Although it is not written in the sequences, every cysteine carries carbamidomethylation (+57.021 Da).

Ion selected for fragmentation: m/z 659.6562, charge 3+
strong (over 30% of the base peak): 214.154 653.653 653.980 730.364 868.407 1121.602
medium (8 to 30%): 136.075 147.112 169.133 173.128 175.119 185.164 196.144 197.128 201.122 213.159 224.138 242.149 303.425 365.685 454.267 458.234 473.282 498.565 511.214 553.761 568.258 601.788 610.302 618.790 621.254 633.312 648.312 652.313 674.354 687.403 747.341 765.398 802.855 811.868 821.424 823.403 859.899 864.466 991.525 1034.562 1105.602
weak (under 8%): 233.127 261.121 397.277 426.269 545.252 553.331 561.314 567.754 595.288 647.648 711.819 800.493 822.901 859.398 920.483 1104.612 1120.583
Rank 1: QIIEAGEGQGLIPCGLGAR with a calcium ion in place of two protons (+37.947 Da); the site is not settled [toss-up, 40%]
Observed mass: 1975.947 Da
Ions assigned:
y1	175.119
y5	473.282
y6	633.312
y7	730.364
y7(2+)	365.685
y14(2+)	711.819
y15(2+)	747.341
y16(2+)	811.868
y17(2+)	868.407
b2	242.149
y16-18(2+)	802.855
y17-18(2+)	859.398
y17-17(2+)	859.899
b2-18	224.138
a2	214.154
parent-18(3+)	653.653
parent-17(3+)	653.980

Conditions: This sample is of Bacillus atrophaeus ATCC 9372 origin. Experimental condition: strain: ATCC 9372; material: spores; extract: SDS-PAGE single band, trypsin digest. Peptides were generated by digestion with trypsin. MS used: Q Exactive HF.